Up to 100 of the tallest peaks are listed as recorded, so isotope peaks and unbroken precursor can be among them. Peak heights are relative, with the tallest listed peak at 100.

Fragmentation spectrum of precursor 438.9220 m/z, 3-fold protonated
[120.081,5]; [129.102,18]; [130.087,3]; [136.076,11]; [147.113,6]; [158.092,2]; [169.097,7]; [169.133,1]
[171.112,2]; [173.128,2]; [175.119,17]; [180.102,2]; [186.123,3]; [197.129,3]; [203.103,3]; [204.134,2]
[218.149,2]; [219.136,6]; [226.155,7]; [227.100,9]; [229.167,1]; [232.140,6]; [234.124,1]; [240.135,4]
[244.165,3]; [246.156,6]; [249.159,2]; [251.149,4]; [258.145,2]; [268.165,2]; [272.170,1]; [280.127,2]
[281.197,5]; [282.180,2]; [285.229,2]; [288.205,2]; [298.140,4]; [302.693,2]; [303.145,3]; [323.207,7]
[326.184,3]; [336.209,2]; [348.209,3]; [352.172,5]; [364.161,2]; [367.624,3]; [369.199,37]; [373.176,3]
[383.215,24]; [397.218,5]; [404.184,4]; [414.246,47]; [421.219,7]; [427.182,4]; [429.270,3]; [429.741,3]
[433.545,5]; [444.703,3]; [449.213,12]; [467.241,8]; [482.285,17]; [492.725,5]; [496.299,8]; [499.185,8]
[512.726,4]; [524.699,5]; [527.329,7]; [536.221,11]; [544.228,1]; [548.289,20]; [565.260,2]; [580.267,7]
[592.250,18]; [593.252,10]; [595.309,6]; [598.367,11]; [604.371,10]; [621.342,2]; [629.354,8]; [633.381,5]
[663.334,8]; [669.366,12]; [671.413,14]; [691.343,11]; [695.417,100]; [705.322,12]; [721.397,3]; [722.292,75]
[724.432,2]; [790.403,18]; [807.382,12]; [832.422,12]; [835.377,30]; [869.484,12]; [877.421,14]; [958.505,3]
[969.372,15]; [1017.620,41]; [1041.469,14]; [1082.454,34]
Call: APEPPKPALPAAR
Estimated confidence: 99%
Modified residues: none | Monoisotopic mass: 1313.7456 Da | Precursor mass error: -1.1 ppm | Cleavages seen: 8 of 12 | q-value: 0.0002 | From protein: GYF domain-containing protein (CHLRE_04g225350v5, A0A2K3DUJ0) | Neutral mass: 1313.744 Da | Order not fixed by the main ion series: A1-P2, P4-K6, P10-A11
Ion assignments: 158.092 y1-17 | 169.097 b2 | 175.119 y1 | 240.135 int PAA | 246.156 y2 | 280.127 b3-18 | 282.180 int PAL | 298.140 b3 | 323.207 int PPK | 397.218 y4-17 | 414.246 y4 | 527.329 y5 | 598.367 y6 | 695.417 y7 | 1017.620 y10

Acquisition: Organism of origin: Chlamydomonas reinhardtii. Experimental condition: material: cells, membrane-enriched pellet; treatment: UV-B; time: 16 h; medium: High Salt Medium. Proteolysis: trypsin. Data acquired on Q Exactive HF.